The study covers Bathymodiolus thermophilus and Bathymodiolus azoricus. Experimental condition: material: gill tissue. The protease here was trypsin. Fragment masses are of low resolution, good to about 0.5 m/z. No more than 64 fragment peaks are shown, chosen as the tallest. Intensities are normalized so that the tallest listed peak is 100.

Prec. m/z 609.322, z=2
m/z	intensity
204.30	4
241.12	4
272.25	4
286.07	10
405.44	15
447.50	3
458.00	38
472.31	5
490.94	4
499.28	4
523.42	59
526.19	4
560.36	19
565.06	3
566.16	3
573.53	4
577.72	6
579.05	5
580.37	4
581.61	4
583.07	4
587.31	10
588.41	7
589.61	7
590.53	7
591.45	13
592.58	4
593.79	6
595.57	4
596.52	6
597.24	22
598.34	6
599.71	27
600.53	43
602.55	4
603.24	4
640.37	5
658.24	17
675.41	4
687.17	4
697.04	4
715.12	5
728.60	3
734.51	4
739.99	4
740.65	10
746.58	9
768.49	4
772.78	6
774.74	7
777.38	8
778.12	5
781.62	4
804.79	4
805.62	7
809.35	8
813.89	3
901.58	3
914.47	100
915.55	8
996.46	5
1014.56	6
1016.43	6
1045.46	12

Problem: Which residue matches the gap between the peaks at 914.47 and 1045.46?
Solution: Between the peaks lies a gap of 130.99, matching methionine (M), for which the residue mass is 131.04.

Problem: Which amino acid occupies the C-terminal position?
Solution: Lysine [K].

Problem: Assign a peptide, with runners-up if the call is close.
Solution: ATMPAWGSVLGK
Probability correct: 0.99
Lower-ranked matches: none

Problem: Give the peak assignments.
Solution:
ion	m/z
b3-H2O	286.07
y9++	458.00
b5	472.31
y10++	523.42
y6	560.36
precursor-H2O++	600.53
b6-H2O	640.37
b6	658.24
y7	746.58
b9	901.58
y9	914.47
y9 M+1	915.55
b10-H2O	996.46
b10	1014.56
y10	1045.46

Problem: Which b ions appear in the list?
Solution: b5, b6, b9 and b10.

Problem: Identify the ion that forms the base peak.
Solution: The ion observed at m/z 914.47 is y9. It represents the last 9 residues (PAWGSVLGK), charge 1+.

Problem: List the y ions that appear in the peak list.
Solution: y6, y7, y9 and y10.